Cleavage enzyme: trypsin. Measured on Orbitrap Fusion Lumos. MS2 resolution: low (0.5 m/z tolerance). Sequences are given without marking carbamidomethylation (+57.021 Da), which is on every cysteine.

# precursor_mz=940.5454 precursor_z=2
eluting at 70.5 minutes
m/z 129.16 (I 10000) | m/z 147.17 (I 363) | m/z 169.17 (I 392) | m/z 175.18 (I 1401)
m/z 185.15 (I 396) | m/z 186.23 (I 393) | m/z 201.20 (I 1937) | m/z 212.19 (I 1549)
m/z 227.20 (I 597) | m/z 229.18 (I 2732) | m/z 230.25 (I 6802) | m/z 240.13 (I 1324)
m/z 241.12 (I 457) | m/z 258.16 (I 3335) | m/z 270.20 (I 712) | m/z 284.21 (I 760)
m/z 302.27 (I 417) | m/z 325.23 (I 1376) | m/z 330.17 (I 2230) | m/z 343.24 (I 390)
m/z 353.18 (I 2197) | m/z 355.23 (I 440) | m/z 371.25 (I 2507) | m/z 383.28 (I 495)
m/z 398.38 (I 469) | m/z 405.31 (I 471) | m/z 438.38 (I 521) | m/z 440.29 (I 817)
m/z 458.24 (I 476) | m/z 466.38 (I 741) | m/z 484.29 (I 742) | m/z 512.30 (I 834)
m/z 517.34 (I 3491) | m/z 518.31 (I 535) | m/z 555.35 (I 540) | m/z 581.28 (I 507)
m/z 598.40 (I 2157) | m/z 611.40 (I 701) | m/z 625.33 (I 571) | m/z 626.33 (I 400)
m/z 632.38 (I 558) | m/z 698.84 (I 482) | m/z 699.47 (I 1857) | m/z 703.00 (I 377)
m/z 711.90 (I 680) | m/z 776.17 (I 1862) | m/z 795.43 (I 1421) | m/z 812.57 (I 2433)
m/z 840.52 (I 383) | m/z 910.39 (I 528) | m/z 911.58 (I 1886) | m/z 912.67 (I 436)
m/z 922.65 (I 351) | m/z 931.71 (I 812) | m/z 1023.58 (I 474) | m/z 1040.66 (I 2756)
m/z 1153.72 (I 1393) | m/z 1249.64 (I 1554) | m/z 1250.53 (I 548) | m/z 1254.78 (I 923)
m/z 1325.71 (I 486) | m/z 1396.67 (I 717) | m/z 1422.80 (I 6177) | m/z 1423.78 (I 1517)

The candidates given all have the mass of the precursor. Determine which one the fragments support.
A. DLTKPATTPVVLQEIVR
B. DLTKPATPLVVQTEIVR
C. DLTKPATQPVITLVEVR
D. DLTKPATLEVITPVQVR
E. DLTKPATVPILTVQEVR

D, DLTKPATLEVITPVQVR.

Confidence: 99%
Ions assigned: 175.18 y1, 598.40 y5, 699.47 y6, 812.57 y7, 911.58 y8, 1040.66 y9, 1153.72 y10, 1254.78 y11, 1325.71 y12, 1422.80 y13, 711.90 y13^2+, 776.17 y14^2+, 229.18 b2, 330.17 b3, 458.24 b4, 555.35 b5, 840.52 b8, 484.29 y4-NH3, 581.28 y5-NH3, 1023.58 y9-NH3, 703.00 y13-H2O^2+, 440.29 b4-H2O, 201.20 a2, 302.27 a3, 795.43 y7-NH3 or b15-NH3^2+, 931.71 prec-H2O^2+, 912.67 y8 iso1, 1423.78 y13 iso1